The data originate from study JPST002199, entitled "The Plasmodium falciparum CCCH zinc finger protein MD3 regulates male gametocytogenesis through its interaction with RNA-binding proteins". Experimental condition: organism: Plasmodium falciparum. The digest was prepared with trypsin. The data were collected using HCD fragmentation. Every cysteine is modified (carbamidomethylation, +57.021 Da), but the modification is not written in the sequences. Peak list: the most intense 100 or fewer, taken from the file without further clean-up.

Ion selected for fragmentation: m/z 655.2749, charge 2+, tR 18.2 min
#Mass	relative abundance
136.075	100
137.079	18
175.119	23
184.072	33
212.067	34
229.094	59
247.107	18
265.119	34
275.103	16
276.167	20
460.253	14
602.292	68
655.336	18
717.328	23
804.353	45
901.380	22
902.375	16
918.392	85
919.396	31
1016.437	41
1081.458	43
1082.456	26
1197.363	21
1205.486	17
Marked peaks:
175.119 → y1
276.167 → y2
602.292 → y4
804.353 → y6
918.392 → y7
1081.458 → y8
229.094 → b2
212.067 → b2-NH3
247.107 → int(YT-H2O)
265.119 → int(YT)
136.075 → Imm-Y
137.079 → Imm-Y M+1
919.396 → y7 M+1
1082.456 → y8 M+1
Likeliest peptide: NNYNSDYYTR (confidence 99%)
Theoretical neutral mass: 1308.5371 Da
Cleavages seen: 6 of 9
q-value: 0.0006
Measured neutral mass: 1308.535 Da
Stretches of unproven order: S5-D6